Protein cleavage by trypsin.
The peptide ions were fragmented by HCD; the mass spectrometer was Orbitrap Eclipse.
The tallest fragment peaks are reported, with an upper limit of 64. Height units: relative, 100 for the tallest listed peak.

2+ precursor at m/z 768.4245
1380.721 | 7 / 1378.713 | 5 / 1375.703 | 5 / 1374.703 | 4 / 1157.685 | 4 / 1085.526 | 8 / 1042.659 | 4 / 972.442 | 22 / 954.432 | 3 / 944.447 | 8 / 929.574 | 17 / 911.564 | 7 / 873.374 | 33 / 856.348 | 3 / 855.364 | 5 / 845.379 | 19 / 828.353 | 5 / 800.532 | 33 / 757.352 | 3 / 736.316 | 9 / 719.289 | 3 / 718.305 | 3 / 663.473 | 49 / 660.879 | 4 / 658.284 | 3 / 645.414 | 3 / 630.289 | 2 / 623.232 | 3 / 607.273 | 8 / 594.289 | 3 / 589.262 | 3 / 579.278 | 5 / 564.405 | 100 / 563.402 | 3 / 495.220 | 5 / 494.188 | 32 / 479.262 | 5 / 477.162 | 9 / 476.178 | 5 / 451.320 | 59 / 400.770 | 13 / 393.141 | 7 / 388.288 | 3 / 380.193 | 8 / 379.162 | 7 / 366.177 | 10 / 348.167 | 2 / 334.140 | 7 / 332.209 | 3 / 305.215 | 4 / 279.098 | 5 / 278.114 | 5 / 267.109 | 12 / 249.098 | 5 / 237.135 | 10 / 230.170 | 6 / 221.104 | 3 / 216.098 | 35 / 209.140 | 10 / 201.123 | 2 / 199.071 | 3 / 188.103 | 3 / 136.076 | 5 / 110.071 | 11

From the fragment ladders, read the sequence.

A neutral mass of 1534.834 Da follows from the precursor at m/z 768.4245 with charge 2+.

y ladder, read from the C-terminal end, beginning with water plus a proton (19.018):
y1 451.320: +432.302 = K(+304.21)
y2 564.405: +113.085 = L/I
y3 663.473: +99.068 = V
y4 800.532: +137.059 = H
y5 929.574: +129.042 = E
y6 1042.659: +113.085 = L/I
y7 1157.685: +115.026 = D
From the final y ion to the full peptide (MH+): 378.16 = a gap, left open

b ladder as read from the N-terminus, with a proton (1.007) as the base:
b2 216.098: +215.091 = perhaps N + T, or Q + S (order unknown)
b3 379.162: +163.064 = Y
b4 494.188: +115.026 = D
b5 607.273: +113.085 = L/I
b6 736.316: +129.043 = E
b7 873.374: +137.058 = H
b8 972.442: +99.068 = V
b9 1085.526: +113.084 = L/I
Going from the last b ion to the whole peptide (MH+ minus water): 432.31 = K(+304.21)

Result: [215.091 Da]YDLEHVLK[TMTpro], incomplete where a mass is shown. Any L could be I.

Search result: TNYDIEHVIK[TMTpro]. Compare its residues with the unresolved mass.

TN weighs 215.091, for the gap of 215.091.
Total: 1534.832 Da calculated, 1534.834 Da from the precursor.

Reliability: 0.99
Identified fragments:
564.405	y2
451.320	y1
663.473	y3
216.098	b2
800.532	y4
873.374	b7
494.188	b4
972.442	b8
845.379	a7
929.574	y5
267.109	int EH
110.071	imm(H)
209.140	int HV-CO
366.177	int EHV
237.135	int HV
477.162	b4-NH3
736.316	b6
1085.526	b9
944.447	a8
380.193	int IEH
607.273	b5
379.162	b3
911.564	y5-H2O
393.141	int NYD
855.364	b7-H2O
136.076	imm(Y)
278.114	int NY
476.178	b4-H2O
495.220	int DIEH
249.098	int EH-H2O
479.262	int IEHV
279.098	int YD
579.278	a5
305.215	tag ion
1042.659	y6
1157.685	y7
660.879	y8(2+)
718.305	b6-H2O
589.262	b5-H2O
719.289	b6-NH3
954.432	b8-H2O
188.103	a2
199.071	b2-NH3
856.348	b7-NH3
348.167	int EHV-H2O